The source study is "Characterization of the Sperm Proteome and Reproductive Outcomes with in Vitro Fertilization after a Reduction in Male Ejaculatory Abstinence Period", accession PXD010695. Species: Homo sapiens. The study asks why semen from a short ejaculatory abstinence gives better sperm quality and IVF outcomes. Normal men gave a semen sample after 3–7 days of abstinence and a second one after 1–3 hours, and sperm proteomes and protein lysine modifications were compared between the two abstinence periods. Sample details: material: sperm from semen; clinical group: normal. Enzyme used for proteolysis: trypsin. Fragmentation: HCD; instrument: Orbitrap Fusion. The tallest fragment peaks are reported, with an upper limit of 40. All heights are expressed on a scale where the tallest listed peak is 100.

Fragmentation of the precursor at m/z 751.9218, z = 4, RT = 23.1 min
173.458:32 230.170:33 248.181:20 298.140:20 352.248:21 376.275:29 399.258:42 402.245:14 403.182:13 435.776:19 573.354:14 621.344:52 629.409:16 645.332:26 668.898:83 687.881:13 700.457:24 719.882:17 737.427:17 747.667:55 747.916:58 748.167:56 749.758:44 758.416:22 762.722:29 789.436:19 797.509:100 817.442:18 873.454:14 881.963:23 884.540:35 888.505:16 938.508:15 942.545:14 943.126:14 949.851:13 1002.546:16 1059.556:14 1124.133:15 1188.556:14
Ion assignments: 230.170 [intact tag], 402.245 [y(4)], 435.776 [b(4)^2], 573.354 [b(9)^3], 645.332 [y(6)], 747.667 [parent-17^4], 747.916 [parent-17^4 13C], 748.167 [parent-17^4 13C2], 749.758 [b(14)^3], 758.416 [y(7)], 1059.556 [y(17)-17^2], 1124.133 [b(14)^2], 1188.556 [y(11)]
Plausible peptides:
  (+229.16)-AK(+229.16)PDFK(+229.16)ELTVSNNDINEAGVR (strong, 90%)
Modified residues: a TMT 6/10/11-plex tag on the N-terminus, a TMT 6/10/11-plex tag on K2 and a TMT 6/10/11-plex tag on K6; Formula: C123[13C]12H221N32[15N]3O41; Calculated mass: 3003.6598 Da; Error: -0.6 ppm; Matched intensity: 34%; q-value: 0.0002; From protein: Ribonuclease inhibitor (RNH1, P13489); Residues: 168-188